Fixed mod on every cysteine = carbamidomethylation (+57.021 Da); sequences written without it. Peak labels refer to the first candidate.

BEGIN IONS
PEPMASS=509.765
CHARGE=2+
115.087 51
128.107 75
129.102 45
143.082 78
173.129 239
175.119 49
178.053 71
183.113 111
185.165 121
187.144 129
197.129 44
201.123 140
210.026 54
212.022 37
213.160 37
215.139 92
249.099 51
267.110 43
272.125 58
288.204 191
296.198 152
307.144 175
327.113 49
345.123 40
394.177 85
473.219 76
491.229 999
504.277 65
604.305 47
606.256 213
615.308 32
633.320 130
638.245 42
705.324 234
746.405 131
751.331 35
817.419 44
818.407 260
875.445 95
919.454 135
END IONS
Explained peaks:
y4 491.229
y7 818.407
a2 173.129
y6 705.324
y5 606.256
y2 307.144
b3-H2O 296.198
b2 201.123
y8 919.454
int. TL-CO 187.144
int. LV-CO 185.165
b2-H2O 183.113
int. TL 215.139
y3 394.177
y4-H2O 473.219
int. PSC-H2O 327.113
y1-H2O 129.102
int. TL-H2O 197.129
int. PSC 345.123
int. LV 213.160
Assignment: VTLVDPSCK [99%]
Formula: C43H75N11O15S
Monoisotopic mass: 1017.5165 Da
Organism: Mus musculus
Residues whose order the peaks leave open: C8-K9

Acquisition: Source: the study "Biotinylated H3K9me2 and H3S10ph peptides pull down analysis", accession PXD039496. Origin (species): Mus musculus. The sample: strain: EGFP-SSC cell line; material: spermatogonial stem cell lysate; time: 48 h differentiation co-culture; extract: biotin-streptavidin peptide pull-down, on-bead digest. Digestion protease: trypsin. Mass spectrometer used: Orbitrap Fusion Lumos. Where isotope peaks gave a fragment's charge, it was converted to its singly charged m/z.